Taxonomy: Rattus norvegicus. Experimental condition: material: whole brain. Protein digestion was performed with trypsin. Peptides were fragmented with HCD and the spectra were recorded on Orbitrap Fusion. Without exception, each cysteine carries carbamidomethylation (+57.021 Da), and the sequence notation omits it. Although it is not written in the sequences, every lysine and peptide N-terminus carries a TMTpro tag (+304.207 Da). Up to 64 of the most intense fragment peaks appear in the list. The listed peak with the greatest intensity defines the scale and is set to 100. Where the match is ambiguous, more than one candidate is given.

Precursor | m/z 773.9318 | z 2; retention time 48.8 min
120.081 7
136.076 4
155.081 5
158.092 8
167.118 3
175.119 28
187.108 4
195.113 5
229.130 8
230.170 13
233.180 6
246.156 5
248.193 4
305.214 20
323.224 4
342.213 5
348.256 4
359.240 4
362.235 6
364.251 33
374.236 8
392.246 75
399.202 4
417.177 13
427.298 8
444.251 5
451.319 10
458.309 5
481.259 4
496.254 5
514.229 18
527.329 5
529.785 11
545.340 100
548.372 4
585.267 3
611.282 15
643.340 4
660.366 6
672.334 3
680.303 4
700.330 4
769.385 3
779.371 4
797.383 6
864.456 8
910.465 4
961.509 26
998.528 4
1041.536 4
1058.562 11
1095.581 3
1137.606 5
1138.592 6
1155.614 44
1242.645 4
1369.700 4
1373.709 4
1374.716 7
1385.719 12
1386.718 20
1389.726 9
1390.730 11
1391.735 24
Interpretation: SPPPGFDSVIAR (0.99)
Elemental formula: C64[13C]7H112N16[15N]2O20
Calculated monoisotopic mass: 1545.8476 Da
Precursor error: +0.9 ppm
Bonds covered: 10 of 11
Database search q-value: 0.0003
Taxon: Rattus norvegicus
Order not fixed by the main ion series: G5-F6
Labelled peaks:
175.12,y1
246.16,y2
359.24,y3
458.31,y4
545.34,y5
660.37,y6
864.46,y8
961.51,y9
481.26,y9^2+
1058.56,y10
529.79,y10^2+
1155.61,y11
392.25,b1
158.09,y1-NH3
229.13,y2-NH3
342.21,y3-NH3
527.33,y5-H2O
643.34,y6-NH3
1041.54,y10-NH3
1137.61,y11-H2O
1138.59,y11-NH3
364.25,a1
155.08,PG internal
167.12,PP-CO internal
187.11,SV internal
195.11,PP internal
399.20,PPGF internal
417.18,PGFD internal
496.25,PPPGF internal
514.23,PPGFD internal
611.28,PPPGFD internal
120.08,imm(F)
305.21,intact tag